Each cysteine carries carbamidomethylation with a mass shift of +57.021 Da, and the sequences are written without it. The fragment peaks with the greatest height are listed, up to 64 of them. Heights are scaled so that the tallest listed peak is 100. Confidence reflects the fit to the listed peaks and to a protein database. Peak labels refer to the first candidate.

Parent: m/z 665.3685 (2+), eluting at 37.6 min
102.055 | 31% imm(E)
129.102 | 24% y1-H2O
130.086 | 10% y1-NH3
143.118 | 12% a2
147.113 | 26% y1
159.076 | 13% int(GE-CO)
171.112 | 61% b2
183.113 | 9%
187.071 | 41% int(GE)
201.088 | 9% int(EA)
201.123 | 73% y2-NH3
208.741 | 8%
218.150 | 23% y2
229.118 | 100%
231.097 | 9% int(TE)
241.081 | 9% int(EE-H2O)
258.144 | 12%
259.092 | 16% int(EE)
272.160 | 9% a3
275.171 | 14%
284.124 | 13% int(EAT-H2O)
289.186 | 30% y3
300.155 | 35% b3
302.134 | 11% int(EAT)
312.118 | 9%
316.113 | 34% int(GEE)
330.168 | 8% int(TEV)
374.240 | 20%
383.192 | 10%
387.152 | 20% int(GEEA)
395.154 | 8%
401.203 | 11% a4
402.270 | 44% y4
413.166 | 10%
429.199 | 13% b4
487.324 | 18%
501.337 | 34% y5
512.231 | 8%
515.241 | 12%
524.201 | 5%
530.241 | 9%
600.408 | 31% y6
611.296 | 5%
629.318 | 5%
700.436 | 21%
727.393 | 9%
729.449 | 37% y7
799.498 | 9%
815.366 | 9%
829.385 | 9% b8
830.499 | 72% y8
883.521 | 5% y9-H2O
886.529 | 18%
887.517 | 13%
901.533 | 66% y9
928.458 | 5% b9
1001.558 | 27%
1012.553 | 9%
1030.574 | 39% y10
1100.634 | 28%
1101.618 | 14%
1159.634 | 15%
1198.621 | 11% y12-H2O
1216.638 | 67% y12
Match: IGEEATEVVLAAK
Estimated confidence: 99%
PTMs: none | Calculated mass: 1328.7187 Da | Mass error: +2.8 ppm | Share of listed intensity explained: 69% | Backbone bonds with an ion: 12 of 12 | Measured neutral mass: 1328.722 Da | Order taken from the database: none
Further peaks fit a co-eluting peptide: VEVDSVNVLVQK (2+), giving b2 = 229.118 | y2 = 275.171 | y3 = 374.240 | y4 = 487.324 | b5 = 530.241 | y6 = 700.436 | y7 = 799.498 | y8 = 886.529 | y9 = 1001.558 | y10 = 1100.634

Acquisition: The sample originates from Burkholderia sp. H5.7(2011). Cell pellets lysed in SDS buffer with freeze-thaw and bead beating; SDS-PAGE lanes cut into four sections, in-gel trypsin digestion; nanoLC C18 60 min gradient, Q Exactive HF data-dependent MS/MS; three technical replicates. The sample: strain: SRS-46; genome: SAMN08567954; material: cells; treatment: untreated (no uranium); dose: 0 µM uranium; time: 1 day; medium: 4 M medium with 0.04% yeast extract. The proteins underwent trypsin digestion.